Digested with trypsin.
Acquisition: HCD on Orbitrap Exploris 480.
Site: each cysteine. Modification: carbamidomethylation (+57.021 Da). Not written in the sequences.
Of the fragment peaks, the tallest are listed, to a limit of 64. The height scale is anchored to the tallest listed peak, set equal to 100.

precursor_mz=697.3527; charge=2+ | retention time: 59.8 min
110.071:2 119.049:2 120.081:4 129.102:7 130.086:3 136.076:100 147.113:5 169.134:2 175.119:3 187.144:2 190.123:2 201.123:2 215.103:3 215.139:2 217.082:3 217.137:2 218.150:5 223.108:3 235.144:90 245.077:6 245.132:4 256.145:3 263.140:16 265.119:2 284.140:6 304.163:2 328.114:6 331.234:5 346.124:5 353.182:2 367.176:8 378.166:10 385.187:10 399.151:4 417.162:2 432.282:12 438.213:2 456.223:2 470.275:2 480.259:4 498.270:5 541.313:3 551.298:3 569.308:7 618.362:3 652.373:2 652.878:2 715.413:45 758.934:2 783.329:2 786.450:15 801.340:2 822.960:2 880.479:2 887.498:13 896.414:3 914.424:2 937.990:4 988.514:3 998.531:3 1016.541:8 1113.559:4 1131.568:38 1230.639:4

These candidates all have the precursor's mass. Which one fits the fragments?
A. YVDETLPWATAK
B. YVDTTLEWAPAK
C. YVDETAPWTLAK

C
Ion matches (b and y): 9 for A, 7 for B and 13 for C.

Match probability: 0.99
Fragment assignments:
Imm-Y 136.076
a2 235.144
y6 715.413
y10 1131.568
b2 263.140
y7 786.450
y8 887.498
y4 432.282
int PWT 385.187
b3 378.166
int PWT-H2O 367.176
y9 1016.541
y1-H2O 129.102
int PWTLA 569.308
int PW 284.140
int DE 245.077
int DET-H2O 328.114
y1 147.113
int PWTL 498.270
y3 331.234
int DET 346.124
y2 218.150
y10-H2O 1113.559
y11 1230.639
int VD 215.103
int PW-CO 256.145
int DE-CO 217.082
y9-H2O 998.531
y1-NH3 130.086
y5 618.362
int TL 215.139
int DETA 417.162
int TL-CO 187.144
y2-NH3 201.123
int TAPW 456.223